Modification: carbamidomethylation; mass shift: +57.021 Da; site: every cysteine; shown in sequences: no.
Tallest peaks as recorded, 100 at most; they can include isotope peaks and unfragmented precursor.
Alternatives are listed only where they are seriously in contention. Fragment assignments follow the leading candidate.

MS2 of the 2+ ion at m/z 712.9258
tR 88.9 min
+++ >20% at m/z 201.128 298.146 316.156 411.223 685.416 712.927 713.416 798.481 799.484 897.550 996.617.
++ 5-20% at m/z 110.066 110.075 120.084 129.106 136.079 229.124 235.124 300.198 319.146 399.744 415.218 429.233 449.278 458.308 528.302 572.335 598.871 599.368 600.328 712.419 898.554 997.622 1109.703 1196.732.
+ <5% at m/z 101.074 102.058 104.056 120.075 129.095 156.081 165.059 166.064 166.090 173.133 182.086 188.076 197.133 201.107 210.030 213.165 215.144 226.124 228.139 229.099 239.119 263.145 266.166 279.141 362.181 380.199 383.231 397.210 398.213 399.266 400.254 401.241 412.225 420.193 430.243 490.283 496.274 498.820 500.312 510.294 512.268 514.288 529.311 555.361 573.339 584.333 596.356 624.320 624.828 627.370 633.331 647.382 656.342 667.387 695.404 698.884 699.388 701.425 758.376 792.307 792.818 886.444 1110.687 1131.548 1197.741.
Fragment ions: y(4) = 458.308, y(6) +KD = 701.425, y(7) +P = 798.481, y(7)++ = 399.744, y(8) +V = 897.550, y(8)++ = 449.278, y(9) +V = 996.617, y(10) +L = 1109.703, y(10)++ = 555.361, y(11) +S = 1196.732, y(11)++ = 598.871, b(4) = 429.233, b(5) +V = 528.302, b(6) +V = 627.370, b(12)++ = 647.382, b(4)-H2O = 411.223, b(5)-H2O = 510.294, a(4) = 401.241, precursor++ = 712.927, int PKDRVA = 667.387, b(4)-H2O isotope = 412.225, y(11)++ isotope = 599.368, y(7) isotope = 799.484, y(8) isotope = 898.554, y(9) isotope = 997.622, y(11) isotope = 1197.741
Call: DISLVVPKDRVAL
Assignment confidence: 99%
Lower-ranked matches: none close
Modified residues: none
Elemental formula: C64H113N17O19
Theoretical neutral mass: 1423.8399 Da
Explained intensity: 46%
Bonds covered: 8 of 12
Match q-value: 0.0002
Observed mass: 1423.837 Da
Residues the ladder does not order: D1-I2, K8-D9, R10-A12

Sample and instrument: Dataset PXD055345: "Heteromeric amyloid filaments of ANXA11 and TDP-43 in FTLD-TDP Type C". Sample: Homo sapiens. Sample conditions: material: prefrontal cortex, sarkosyl-insoluble filament extract; clinical group: FTLD-TDP type C; extract: sarkosyl-insoluble, chymotrypsin digest; fraction: 4. The digesting enzyme was chymotrypsin. Which instrument and fragmentation? Q Exactive Plus and HCD.